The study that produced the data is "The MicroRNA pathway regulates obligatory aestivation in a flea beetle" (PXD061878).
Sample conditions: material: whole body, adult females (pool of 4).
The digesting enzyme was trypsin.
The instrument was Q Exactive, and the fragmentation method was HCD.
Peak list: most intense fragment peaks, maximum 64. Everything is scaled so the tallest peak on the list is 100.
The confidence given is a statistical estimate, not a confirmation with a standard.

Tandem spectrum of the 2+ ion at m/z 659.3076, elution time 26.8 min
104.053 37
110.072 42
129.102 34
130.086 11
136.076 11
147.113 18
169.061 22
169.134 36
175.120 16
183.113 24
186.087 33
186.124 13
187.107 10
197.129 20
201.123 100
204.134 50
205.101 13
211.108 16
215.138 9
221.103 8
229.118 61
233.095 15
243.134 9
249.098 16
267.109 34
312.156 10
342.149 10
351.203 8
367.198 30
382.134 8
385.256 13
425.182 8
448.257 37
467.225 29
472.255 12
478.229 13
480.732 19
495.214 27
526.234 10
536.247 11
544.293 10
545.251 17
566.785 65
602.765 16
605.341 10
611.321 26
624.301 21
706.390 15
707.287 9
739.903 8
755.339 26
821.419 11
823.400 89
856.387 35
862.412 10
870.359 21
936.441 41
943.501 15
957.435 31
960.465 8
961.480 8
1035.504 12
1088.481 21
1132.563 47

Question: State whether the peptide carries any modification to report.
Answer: No, there is none to report.

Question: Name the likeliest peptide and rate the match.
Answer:
#1 IDEHPDYPFGK (secure)

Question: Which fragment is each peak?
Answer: 110.072 -> imm. H, 129.102 -> y(1)-H2O, 130.086 -> y(1)-NH3, 136.076 -> imm. Y, 147.113 -> y(1), 186.124 -> y(2)-H2O, 187.107 -> y(2)-NH3, 201.123 -> a(2), 204.134 -> y(2), 211.108 -> b(2)-H2O, 229.118 -> b(2), 249.098 -> int(EH-H2O), 267.109 -> int(EH), 351.203 -> y(3), 382.134 -> int(DEH), 448.257 -> y(4), 467.225 -> a(4), 480.732 -> y(8) 2+, 495.214 -> b(4), 536.247 -> y(9)-H2O 2+, 545.251 -> y(9) 2+, 602.765 -> y(10) 2+, 611.321 -> y(5), 823.400 -> y(7), 870.359 -> b(7), 960.465 -> y(8)

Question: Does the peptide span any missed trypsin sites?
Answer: Zero missed sites.